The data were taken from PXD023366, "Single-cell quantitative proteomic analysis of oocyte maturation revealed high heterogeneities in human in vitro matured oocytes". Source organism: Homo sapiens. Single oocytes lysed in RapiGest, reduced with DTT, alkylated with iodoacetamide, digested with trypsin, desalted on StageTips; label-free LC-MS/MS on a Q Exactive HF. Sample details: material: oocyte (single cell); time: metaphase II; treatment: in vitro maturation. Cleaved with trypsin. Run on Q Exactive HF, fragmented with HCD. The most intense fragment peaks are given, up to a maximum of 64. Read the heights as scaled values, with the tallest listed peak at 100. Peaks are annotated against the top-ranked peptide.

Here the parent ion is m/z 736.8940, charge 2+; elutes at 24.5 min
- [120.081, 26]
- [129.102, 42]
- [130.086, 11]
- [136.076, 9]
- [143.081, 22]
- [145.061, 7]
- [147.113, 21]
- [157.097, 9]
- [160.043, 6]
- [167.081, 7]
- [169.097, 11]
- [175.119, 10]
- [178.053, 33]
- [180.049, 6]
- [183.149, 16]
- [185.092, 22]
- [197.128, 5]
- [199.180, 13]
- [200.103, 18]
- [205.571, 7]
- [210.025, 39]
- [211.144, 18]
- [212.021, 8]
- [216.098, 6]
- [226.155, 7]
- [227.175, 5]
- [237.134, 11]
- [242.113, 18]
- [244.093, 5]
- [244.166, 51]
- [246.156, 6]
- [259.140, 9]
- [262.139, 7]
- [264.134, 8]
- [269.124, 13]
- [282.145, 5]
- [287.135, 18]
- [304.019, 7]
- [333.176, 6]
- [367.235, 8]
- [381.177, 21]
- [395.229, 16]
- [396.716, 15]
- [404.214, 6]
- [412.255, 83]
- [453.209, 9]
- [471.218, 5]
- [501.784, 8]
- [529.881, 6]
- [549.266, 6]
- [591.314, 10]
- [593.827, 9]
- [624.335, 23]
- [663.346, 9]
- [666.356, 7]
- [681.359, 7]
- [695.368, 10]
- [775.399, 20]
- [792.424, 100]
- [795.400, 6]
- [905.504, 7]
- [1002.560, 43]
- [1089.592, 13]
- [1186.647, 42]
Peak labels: 147.11: y1, 244.17: y2, 412.26: y4, 624.34: y6, 695.37: y7, 792.42: y8, 396.72: y8 2+, 905.50: y9, 1002.56: y10, 501.78: y10 2+, 1089.59: y11, 1186.65: y12, 593.83: y12 2+, 143.08: b2, 200.10: b3, 287.14: b4, 471.22: b6, 681.36: b8, 129.10: y1-H2O, 130.09: y1-NH3, 226.16: y2-H2O, 395.23: y4-NH3, 775.40: y8-NH3, 269.12: b4-H2O, 453.21: b6-H2O, 663.35: b8-H2O, 259.14: a4, 145.06: internal GS, 157.10: internal SP-CO, 167.08: internal SP-H2O, 169.10: internal PA, 183.15: internal PL-CO, 185.09: internal SP, 211.14: internal PL, 216.10: internal AGS, 242.11: internal GSP, 264.13: internal PSP-H2O, 282.15: internal PSP, 381.18: internal PAPD, 549.27: internal PAPDPA, 591.31: internal PLPAPD
First choice: AAGSPSPLPAPDPAPK, firm, 99%
Mods: none | Theoretical neutral mass: 1471.7671 Da | Error: +4.3 ppm | Share of listed intensity explained: 77% | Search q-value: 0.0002 | Residues the ladder does not order: P11-D12, P13-A14